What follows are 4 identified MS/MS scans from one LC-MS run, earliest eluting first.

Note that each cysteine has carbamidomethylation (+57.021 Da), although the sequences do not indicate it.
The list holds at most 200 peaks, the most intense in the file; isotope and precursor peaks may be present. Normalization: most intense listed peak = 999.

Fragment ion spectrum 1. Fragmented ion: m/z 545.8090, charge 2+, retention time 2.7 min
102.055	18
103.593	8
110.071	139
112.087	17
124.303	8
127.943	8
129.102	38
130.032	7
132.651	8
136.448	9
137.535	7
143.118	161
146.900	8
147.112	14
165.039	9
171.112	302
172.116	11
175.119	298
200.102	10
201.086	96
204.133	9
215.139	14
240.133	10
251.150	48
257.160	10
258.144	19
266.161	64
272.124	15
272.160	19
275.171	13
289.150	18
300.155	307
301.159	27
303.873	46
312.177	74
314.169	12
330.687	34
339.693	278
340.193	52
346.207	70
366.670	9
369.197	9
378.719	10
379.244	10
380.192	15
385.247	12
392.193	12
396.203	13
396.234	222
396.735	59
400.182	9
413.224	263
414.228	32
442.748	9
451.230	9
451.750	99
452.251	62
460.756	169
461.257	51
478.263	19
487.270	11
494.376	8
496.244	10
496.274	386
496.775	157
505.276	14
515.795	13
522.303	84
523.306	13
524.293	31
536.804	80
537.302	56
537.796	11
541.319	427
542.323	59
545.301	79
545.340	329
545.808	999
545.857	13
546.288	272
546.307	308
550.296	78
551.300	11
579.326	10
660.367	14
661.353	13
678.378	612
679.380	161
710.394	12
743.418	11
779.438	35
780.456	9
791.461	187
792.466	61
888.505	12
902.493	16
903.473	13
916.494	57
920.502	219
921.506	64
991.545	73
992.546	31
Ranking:
  VAELHKTHR [confident]
Modifications: none
Formula: C47H79N17O13
Precursor error: -0.8 ppm
Assigned peaks: 175.119 [y(1)] | 312.177 [y(2)] | 413.224 [y(3)] | 541.319 [y(4)] | 678.378 [y(5)] | 339.693 [y(5)^2] | 791.461 [y(6)] | 396.234 [y(6)^2] | 920.502 [y(7)] | 460.756 [y(7)^2] | 991.545 [y(8)] | 496.274 [y(8)^2] | 171.112 [b(2)] | 300.155 [b(3)] | 550.296 [b(5)] | 779.438 [b(7)] | 916.494 [b(8)] | 523.306 [y(4)-H2O] | 524.293 [y(4)-NH3] | 660.367 [y(5)-H2O] | 661.353 [y(5)-NH3] | 330.687 [y(5)-H2O^2] | 902.493 [y(7)-H2O] | 903.473 [y(7)-NH3] | 451.750 [y(7)-H2O^2] | 487.270 [y(8)-H2O^2] | 143.118 [a(2)] | 272.160 [a(3)] | 522.303 [a(5)] | 888.505 [a(8)] | 536.804 [p-H2O^2] | 545.808 [p^2] | 201.086 [internal AE] | 251.150 [internal LH] | 266.161 [internal HK] | 314.169 [internal AEL] | 379.244 [internal LHK] | 380.192 [internal ELH] | 451.230 [internal AELH] | 102.055 [immonium E] | 110.071 [immonium H] | 112.087 [immonium R-NH3] | 172.116 [b(2) M+1] | 301.159 [b(3) M+1] | 340.193 [y(5)^2 M+1] | 396.735 [y(6)^2 M+1] | 414.228 [y(3) M+1] | 452.251 [y(7)-H2O^2 M+1] | 461.257 [y(7)^2 M+1] | 496.775 [y(8)^2 M+1] | 537.302 [p-H2O^2 M+1] | 542.323 [y(4) M+1] | 546.307 [p^2 M+1] | 551.300 [b(5) M+1] | 679.380 [y(5) M+1] | 792.466 [y(6) M+1] | 921.506 [y(7) M+1] | 992.546 [y(8) M+1]

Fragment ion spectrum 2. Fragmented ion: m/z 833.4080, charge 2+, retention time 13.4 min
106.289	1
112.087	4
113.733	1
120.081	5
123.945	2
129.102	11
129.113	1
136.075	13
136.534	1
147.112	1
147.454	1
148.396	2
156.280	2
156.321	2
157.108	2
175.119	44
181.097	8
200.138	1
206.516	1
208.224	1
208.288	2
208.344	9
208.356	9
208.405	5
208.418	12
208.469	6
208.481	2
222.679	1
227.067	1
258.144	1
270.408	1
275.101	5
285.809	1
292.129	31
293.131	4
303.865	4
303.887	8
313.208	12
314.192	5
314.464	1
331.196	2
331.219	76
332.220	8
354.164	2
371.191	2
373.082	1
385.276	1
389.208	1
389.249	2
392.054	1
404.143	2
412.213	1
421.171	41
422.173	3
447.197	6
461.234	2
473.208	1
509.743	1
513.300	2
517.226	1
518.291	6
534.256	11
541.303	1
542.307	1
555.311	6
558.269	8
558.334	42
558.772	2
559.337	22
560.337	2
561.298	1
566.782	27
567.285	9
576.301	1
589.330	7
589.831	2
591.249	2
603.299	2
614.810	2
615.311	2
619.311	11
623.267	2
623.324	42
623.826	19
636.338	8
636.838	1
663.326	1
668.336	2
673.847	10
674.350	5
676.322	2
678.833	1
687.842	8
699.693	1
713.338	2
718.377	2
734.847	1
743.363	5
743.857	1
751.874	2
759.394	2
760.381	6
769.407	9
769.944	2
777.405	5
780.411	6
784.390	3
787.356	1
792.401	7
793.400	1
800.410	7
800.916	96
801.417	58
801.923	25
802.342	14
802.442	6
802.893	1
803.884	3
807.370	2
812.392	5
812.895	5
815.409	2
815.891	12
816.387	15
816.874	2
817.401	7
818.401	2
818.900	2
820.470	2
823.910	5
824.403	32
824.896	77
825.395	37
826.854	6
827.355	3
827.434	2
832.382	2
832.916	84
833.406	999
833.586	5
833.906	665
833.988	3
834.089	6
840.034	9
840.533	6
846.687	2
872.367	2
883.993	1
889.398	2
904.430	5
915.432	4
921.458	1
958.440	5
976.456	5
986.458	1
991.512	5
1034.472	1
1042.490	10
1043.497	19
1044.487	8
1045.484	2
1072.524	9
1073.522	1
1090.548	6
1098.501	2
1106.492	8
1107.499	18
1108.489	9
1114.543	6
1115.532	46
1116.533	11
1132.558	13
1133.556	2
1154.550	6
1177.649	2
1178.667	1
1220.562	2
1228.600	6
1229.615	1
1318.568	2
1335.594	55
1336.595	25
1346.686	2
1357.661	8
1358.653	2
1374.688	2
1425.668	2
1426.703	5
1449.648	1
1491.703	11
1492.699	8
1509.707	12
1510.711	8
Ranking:
  YQELPNSGPPHDRR [confident]
Modifications: none
Formula: C71H108N24O23
Precursor error: -0.3 ppm
Assigned peaks: 175.119 [y(1)] | 331.219 [y(2)] | 777.405 [y(6)] | 921.458 [y(8)] | 461.234 [y(8)^2] | 1132.558 [y(10)] | 566.782 [y(10)^2] | 623.324 [y(11)^2] | 1374.688 [y(12)] | 687.842 [y(12)^2] | 751.874 [y(13)^2] | 292.129 [b(2)] | 421.171 [b(3)] | 534.256 [b(4)] | 889.398 [b(8)] | 986.458 [b(9)] | 1220.562 [b(11)] | 1335.594 [b(12)] | 1491.703 [b(13)] | 157.108 [y(1)-H2O] | 313.208 [y(2)-H2O] | 314.192 [y(2)-NH3] | 663.326 [y(5)-NH3] | 759.394 [y(6)-H2O] | 760.381 [y(6)-NH3] | 817.401 [y(7)-NH3] | 904.430 [y(8)-NH3] | 509.743 [y(9)-NH3^2] | 1114.543 [y(10)-H2O] | 1115.532 [y(10)-NH3] | 558.269 [y(10)-NH3^2] | 614.810 [y(11)-NH3^2] | 1357.661 [y(12)-NH3] | 743.363 [y(13)-NH3^2] | 275.101 [b(2)-NH3] | 404.143 [b(3)-NH3] | 517.226 [b(4)-NH3] | 1318.568 [b(12)-NH3] | 824.403 [p-H2O^2] | 824.896 [p-NH3^2] | 833.406 [p^2] | 371.191 [internal QEL] | 447.197 [internal PPHD] | 603.299 [internal PPHDR] | 112.087 [immonium R-NH3] | 129.113 [immonium R] | 136.075 [immonium Y] | 293.131 [b(2) M+1] | 332.220 [y(2) M+1] | 422.173 [b(3) M+1] | 558.772 [y(10)-NH3^2 M+1] | 567.285 [y(10)^2 M+1] | 615.311 [y(11)-NH3^2 M+1] | 623.826 [y(11)^2 M+1] | 818.401 [y(7)-NH3 M+1] | 825.395 [p-NH3^2 M+1] | 833.906 [p^2 M+1] | 1116.533 [y(10)-NH3 M+1] | 1133.556 [y(10) M+1] | 1336.595 [b(12) M+1] | 1358.653 [y(12)-NH3 M+1] | 1492.699 [b(13) M+1]

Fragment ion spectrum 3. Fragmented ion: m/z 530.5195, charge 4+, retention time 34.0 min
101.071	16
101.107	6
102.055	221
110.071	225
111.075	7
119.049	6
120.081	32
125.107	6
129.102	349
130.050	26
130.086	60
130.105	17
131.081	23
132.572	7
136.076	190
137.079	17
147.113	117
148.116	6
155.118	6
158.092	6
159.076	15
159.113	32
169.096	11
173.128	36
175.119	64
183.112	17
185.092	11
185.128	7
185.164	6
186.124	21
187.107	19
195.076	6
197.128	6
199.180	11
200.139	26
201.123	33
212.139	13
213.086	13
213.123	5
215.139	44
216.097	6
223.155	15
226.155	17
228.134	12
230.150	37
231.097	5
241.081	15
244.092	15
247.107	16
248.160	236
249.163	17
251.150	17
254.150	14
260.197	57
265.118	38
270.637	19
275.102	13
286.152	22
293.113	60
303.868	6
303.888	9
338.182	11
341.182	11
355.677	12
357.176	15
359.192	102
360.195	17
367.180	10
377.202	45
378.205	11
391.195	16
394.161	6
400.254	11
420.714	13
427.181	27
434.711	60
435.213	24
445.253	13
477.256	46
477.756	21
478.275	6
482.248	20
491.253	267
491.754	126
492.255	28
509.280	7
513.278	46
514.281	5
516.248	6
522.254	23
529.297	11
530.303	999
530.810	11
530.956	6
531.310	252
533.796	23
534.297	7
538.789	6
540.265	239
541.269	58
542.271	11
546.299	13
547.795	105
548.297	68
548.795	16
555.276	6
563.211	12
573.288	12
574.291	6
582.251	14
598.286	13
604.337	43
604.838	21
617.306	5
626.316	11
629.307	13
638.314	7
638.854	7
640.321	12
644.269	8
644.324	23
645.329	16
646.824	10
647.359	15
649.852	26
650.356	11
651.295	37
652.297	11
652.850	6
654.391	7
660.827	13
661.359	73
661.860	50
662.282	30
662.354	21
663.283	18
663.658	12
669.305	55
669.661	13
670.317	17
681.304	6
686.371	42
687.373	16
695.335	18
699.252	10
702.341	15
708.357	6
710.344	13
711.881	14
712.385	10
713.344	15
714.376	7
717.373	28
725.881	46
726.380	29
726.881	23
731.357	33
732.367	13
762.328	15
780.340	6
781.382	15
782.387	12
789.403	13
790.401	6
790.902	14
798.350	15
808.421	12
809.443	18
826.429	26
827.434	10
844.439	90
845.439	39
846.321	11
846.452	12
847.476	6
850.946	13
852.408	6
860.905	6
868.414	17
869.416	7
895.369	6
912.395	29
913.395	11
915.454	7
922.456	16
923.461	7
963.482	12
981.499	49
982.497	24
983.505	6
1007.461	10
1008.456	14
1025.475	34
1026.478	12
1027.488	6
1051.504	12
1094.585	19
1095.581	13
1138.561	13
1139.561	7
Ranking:
  LSAKEDSIHILNEEYETK [confident]
Modifications: none
Formula: C92H147N23O34
Precursor error: +0.4 ppm
Assigned peaks: 147.113 [y(1)] | 248.160 [y(2)] | 377.202 [y(3)] | 540.265 [y(4)] | 270.637 [y(4)^2] | 669.305 [y(5)] | 798.350 [y(6)] | 912.395 [y(7)] | 1025.475 [y(8)] | 1138.561 [y(9)] | 638.314 [y(10)^2] | 640.321 [y(16)^3] | 201.123 [b(2)] | 400.254 [b(4)] | 644.324 [b(6)] | 731.357 [b(7)] | 844.439 [b(8)] | 981.499 [b(9)] | 491.253 [b(9)^2] | 1094.585 [b(10)] | 547.795 [b(10)^2] | 604.337 [b(11)^2] | 661.359 [b(12)^2] | 725.881 [b(13)^2] | 129.102 [y(1)-H2O] | 130.086 [y(1)-NH3] | 230.150 [y(2)-H2O] | 359.192 [y(3)-H2O] | 522.254 [y(4)-H2O] | 651.295 [y(5)-H2O] | 780.340 [y(6)-H2O] | 895.369 [y(7)-NH3] | 1007.461 [y(8)-H2O] | 1008.456 [y(8)-NH3] | 629.307 [y(10)-H2O^2] | 915.454 [y(15)-H2O^2] | 183.112 [b(2)-H2O] | 254.150 [b(3)-H2O] | 626.316 [b(6)-H2O] | 713.344 [b(7)-H2O] | 357.176 [b(7)-H2O^2] | 826.429 [b(8)-H2O] | 963.482 [b(9)-H2O] | 482.248 [b(9)-H2O^2] | 538.789 [b(10)-H2O^2] | 652.850 [b(12)-NH3^2] | 717.373 [b(13)-NH3^2] | 173.128 [a(2)] | 131.081 [internal SA-CO] | 159.076 [internal SA] | 200.139 [internal AK] | 213.086 [internal ET-H2O] | 216.097 [internal NE-CO] | 223.155 [internal IH-CO] | 228.134 [internal LN] | 231.097 [internal ET] | 244.092 [internal NE] | 251.150 [internal IH] | 265.118 [internal EY-CO] | 275.102 [internal EY-H2O] | 293.113 [internal EY] | 338.182 [internal SIH] | 394.161 [internal YET] | 478.275 [internal HILN] | 101.107 [immonium K] | 102.055 [immonium E] | 110.071 [immonium H] | 136.076 [immonium Y] | 111.075 [immonium H M+1] | 130.105 [y(1)-H2O M+1] | 137.079 [immonium Y M+1] | 148.116 [y(1) M+1] | 249.163 [y(2) M+1] | 360.195 [y(3)-H2O M+1] | 378.205 [y(3) M+1] | 491.754 [b(9)^2 M+1] | 492.255 [b(9)^2 M+2] | 541.269 [y(4) M+1] | 542.271 [y(4) M+2] | 548.297 [b(10)^2 M+1] | 548.795 [b(10)^2 M+2] | 604.838 [b(11)^2 M+1] | 645.329 [b(6) M+1] | 652.297 [y(5)-H2O M+1] | 661.860 [b(12)^2 M+1] | 726.380 [b(13)^2 M+1] | 726.881 [b(13)^2 M+2] | 732.367 [b(7) M+1] | 827.434 [b(8)-H2O M+1] | 845.439 [b(8) M+1] | 913.395 [y(7) M+1] | 982.497 [b(9) M+1] | 983.505 [b(9) M+2] | 1026.478 [y(8) M+1] | 1027.488 [y(8) M+2] | 1095.581 [b(10) M+1] | 1139.561 [y(9) M+1]

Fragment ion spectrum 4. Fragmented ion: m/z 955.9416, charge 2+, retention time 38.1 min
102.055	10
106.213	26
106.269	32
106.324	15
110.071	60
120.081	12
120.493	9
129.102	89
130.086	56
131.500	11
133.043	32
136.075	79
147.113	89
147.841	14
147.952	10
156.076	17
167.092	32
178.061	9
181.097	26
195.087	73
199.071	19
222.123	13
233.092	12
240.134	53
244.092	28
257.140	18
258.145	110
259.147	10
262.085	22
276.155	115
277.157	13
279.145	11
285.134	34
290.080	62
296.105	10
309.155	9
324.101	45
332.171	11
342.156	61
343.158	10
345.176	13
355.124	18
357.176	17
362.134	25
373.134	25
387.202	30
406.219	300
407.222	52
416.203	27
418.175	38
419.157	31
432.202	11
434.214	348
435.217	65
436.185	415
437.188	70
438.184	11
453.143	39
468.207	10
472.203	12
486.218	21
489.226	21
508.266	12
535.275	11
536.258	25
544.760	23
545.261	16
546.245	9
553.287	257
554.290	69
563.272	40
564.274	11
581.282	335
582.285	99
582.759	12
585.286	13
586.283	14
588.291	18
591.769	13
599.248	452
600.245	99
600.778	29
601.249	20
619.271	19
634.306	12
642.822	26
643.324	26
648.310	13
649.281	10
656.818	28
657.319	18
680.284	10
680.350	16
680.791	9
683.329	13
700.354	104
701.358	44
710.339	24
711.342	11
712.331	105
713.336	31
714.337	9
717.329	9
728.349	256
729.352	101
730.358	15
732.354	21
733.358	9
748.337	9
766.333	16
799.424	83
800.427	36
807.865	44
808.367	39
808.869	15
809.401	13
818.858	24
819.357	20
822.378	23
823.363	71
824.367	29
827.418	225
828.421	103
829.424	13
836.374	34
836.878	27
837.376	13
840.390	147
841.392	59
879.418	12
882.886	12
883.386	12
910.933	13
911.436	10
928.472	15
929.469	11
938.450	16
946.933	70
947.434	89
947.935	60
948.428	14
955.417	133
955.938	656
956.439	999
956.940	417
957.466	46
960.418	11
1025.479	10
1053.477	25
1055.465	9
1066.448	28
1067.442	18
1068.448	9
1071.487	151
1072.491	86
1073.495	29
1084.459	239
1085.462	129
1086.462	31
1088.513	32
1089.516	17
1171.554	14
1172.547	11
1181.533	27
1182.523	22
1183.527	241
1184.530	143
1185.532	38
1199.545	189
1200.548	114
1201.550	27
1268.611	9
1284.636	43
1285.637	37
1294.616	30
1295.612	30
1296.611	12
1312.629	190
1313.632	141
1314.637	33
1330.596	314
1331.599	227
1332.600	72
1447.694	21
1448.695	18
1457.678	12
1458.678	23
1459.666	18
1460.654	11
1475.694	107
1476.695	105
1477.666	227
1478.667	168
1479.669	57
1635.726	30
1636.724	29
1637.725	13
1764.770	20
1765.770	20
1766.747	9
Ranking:
  [Gln->pyro-Glu]-QKGHFFVEDQIYCEK [confident]
Modifications: cyclisation to pyroglutamate on the N-terminus
Formula: C87H123N21O26S
Precursor error: +0.9 ppm
Assigned peaks: 147.113 [y(1)] | 276.155 [y(2)] | 436.185 [y(3)] | 599.248 [y(4)] | 712.331 [y(5)] | 840.390 [y(6)] | 1084.459 [y(8)] | 1183.527 [y(9)] | 1330.596 [y(10)] | 1477.666 [y(11)] | 807.865 [y(12)^2] | 836.374 [y(13)^2] | 240.134 [b(2)] | 434.214 [b(4)] | 581.282 [b(5)] | 728.349 [b(6)] | 827.418 [b(7)] | 1071.487 [b(9)] | 1199.545 [b(10)] | 1312.629 [b(11)] | 656.818 [b(11)^2] | 1475.694 [b(12)] | 1635.726 [b(13)] | 1764.770 [b(14)] | 882.886 [b(14)^2] | 129.102 [y(1)-H2O] | 130.086 [y(1)-NH3] | 258.145 [y(2)-H2O] | 418.175 [y(3)-H2O] | 419.157 [y(3)-NH3] | 822.378 [y(6)-H2O] | 823.363 [y(6)-NH3] | 1066.448 [y(8)-H2O] | 222.123 [b(2)-H2O] | 279.145 [b(3)-H2O] | 416.203 [b(4)-H2O] | 563.272 [b(5)-H2O] | 710.339 [b(6)-H2O] | 809.401 [b(7)-H2O] | 938.450 [b(8)-H2O] | 1053.477 [b(9)-H2O] | 1181.533 [b(10)-H2O] | 591.769 [b(10)-NH3^2] | 1294.616 [b(11)-H2O] | 648.310 [b(11)-NH3^2] | 1457.678 [b(12)-H2O] | 1458.678 [b(12)-NH3] | 406.219 [a(4)] | 553.287 [a(5)] | 700.354 [a(6)] | 799.424 [a(7)] | 1171.554 [a(10)] | 1284.636 [a(11)] | 1447.694 [a(12)] | 946.933 [p-H2O^2] | 947.434 [p-NH3^2] | 955.938 [p^2] | 167.092 [internal GH-CO] | 195.087 [internal GH] | 244.092 [internal DQ] | 257.140 [internal HF-CO] | 262.085 [internal CE-CO] | 285.134 [internal HF] | 290.080 [internal CE] | 296.105 [internal YC-CO] | 324.101 [internal YC] | 342.156 [internal GHF] | 355.124 [internal EDQ-H2O] | 357.176 [internal DQI] | 373.134 [internal EDQ] | 432.202 [internal HFF] | 437.188 [internal IYC] | 453.143 [internal YCE] | 472.203 [internal VEDQ] | 486.218 [internal EDQI] | 489.226 [internal GHFF] | 102.055 [immonium E] | 110.071 [immonium H] | 120.081 [immonium F] | 133.043 [immonium C(cam)] | 136.075 [immonium Y] | 259.147 [y(2)-H2O M+1] | 277.157 [y(2) M+1] | 343.158 [internal GHF M+1] | 407.222 [a(4) M+1] | 435.217 [b(4) M+1] | 554.290 [a(5) M+1] | 564.274 [b(5)-H2O M+1] | 582.285 [b(5) M+1] | 600.245 [y(4) M+1] | 601.249 [y(4) M+2] | 657.319 [b(11)^2 M+1] | 701.358 [a(6) M+1] | 711.342 [b(6)-H2O M+1] | 713.336 [y(5) M+1] | 714.337 [y(5) M+2] | 729.352 [b(6) M+1] | 730.358 [b(6) M+2] | 800.427 [a(7) M+1] | 808.367 [y(12)^2 M+1] | 808.869 [y(12)^2 M+2] | 824.367 [y(6)-NH3 M+1] | 828.421 [b(7) M+1] | 829.424 [b(7) M+2] | 836.878 [y(13)^2 M+1] | 837.376 [y(13)^2 M+2] | 841.392 [y(6) M+1] | 883.386 [b(14)^2 M+1] | 947.935 [p-NH3^2 M+1] | 956.439 [p^2 M+1] | 956.940 [p^2 M+2] | 1072.491 [b(9) M+1] | 1073.495 [b(9) M+2] | 1085.462 [y(8) M+1] | 1086.462 [y(8) M+2] | 1172.547 [a(10) M+1] | 1184.530 [y(9) M+1] | 1185.532 [y(9) M+2] | 1200.548 [b(10) M+1] | 1201.550 [b(10) M+2] | 1285.637 [a(11) M+1] | 1295.612 [b(11)-H2O M+1] | 1296.611 [b(11)-H2O M+2] | 1313.632 [b(11) M+1] | 1314.637 [b(11) M+2] | 1331.599 [y(10) M+1] | 1332.600 [y(10) M+2] | 1448.695 [a(12) M+1] | 1476.695 [b(12) M+1] | 1478.667 [y(11) M+1] | 1479.669 [y(11) M+2] | 1636.724 [b(13) M+1] | 1637.725 [b(13) M+2] | 1765.770 [b(14) M+1]

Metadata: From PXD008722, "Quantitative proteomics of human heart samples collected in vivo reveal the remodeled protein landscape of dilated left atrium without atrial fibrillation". In terms of species, the sample is from Homo sapiens. The peptides result from digestion with trypsin. The fragmentation method was HCD, and the measurements were made on Q Exactive.